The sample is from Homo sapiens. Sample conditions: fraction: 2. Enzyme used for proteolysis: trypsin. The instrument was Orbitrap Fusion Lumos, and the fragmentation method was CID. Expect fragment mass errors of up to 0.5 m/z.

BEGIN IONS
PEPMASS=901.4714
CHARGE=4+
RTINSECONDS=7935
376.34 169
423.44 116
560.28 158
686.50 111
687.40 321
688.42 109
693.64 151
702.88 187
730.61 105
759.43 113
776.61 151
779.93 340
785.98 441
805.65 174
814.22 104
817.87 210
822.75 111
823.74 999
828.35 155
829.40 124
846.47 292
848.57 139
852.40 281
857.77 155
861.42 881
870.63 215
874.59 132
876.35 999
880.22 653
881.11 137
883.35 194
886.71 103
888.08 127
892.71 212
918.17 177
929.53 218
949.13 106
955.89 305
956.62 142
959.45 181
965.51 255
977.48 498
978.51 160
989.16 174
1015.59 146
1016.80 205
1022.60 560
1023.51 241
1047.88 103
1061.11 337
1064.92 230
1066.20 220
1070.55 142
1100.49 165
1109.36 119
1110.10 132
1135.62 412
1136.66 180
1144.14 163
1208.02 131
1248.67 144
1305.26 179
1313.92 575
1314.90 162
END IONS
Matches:
1. [TMT6plex]-NTDQASMPDNTAAQK[TMT6plex]VSHLLGINVTDFTR (confident)
Explained intensity: 60% | Backbone bonds with an ion: 15 of 28 | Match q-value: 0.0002 | Taxon: Homo sapiens | Measured neutral mass: 3601.856 Da
Peak annotations: b(3) = 560.28 | y(12)^2 = 693.64 | b(5) = 759.43 | b(18)^3 or y(14)^2 = 785.98 | b(19)^3 = 823.74 | b(6) = 846.47 | y(7) = 852.40 | b(20)^3 = 861.42 | y(22)^3 = 876.35 | b(21)^3 = 880.22 | b(23)^3 = 955.89 | b(7)-H2O = 959.45 | y(8) = 965.51 | b(7) = 977.48 | b(7) 13C = 978.51 | y(9) = 1022.60 | y(9) 13C = 1023.51 | b(26)^3 = 1061.11 | y(17)^2 = 1064.92 | b(16)^2 = 1066.20 | y(10) = 1135.62 | y(10) 13C = 1136.66 | y(20)^2 = 1208.02 | y(11) = 1248.67 | y(22)^2 = 1313.92